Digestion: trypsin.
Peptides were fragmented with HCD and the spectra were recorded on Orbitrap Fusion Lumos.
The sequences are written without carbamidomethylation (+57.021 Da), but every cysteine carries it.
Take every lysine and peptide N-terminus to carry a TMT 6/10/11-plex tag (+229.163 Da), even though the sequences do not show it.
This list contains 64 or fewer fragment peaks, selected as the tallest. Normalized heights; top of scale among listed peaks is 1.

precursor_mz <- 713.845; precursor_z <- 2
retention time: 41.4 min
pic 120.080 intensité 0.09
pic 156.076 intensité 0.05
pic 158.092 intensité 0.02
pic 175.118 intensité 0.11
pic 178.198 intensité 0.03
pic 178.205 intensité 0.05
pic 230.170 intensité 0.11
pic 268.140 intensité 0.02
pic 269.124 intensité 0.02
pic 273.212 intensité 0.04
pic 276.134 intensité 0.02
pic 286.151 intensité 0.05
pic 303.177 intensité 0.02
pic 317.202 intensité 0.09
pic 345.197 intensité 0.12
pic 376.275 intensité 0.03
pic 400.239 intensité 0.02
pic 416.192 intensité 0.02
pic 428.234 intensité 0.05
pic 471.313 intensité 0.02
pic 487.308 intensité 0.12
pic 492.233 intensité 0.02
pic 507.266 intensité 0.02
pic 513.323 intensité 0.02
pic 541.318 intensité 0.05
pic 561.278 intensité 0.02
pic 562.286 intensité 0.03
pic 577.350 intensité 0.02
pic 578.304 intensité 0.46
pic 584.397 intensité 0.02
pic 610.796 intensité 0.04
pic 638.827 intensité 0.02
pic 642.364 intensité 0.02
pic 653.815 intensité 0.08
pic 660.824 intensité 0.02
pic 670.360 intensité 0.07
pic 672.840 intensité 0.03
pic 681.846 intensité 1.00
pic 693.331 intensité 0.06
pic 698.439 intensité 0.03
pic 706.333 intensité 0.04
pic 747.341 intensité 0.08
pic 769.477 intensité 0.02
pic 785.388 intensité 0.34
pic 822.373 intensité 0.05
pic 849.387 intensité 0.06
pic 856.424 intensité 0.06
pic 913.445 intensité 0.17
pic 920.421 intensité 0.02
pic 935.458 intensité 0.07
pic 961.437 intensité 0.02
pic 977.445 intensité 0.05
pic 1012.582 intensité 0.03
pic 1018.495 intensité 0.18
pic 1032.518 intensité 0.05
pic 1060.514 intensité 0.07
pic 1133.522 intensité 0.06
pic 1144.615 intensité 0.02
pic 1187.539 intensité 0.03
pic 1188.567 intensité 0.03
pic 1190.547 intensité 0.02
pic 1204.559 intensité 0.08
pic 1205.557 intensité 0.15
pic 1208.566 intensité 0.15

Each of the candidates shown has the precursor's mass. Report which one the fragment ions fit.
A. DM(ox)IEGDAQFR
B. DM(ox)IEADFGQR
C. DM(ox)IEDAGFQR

C - DM(ox)IEDAGFQR.

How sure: 99%
Fragment annotation: 120.080 imm F, 158.092 y1-NH3, 175.118 y1, 230.170 tag ion, 276.134 internal-AGF, 286.151 y2-NH3, 303.177 y2, 317.202 a1, 345.197 b1, 428.234 b2-CH4SO, 492.233 b2, 507.266 y4, 541.318 b3-CH4SO, 561.278 y5-NH3, 578.304 y5, 670.360 b4-CH4SO, 681.846 precursor-CH4SO++, 693.331 y6, 785.388 b5-CH4SO, 822.373 y7, 849.387 b5, 856.424 b6-CH4SO, 913.445 b7-CH4SO, 920.421 b6, 935.458 y8, 977.445 b7, 1018.495 y9-CH4SO, 1060.514 b8-CH4SO, 1188.567 b9-CH4SO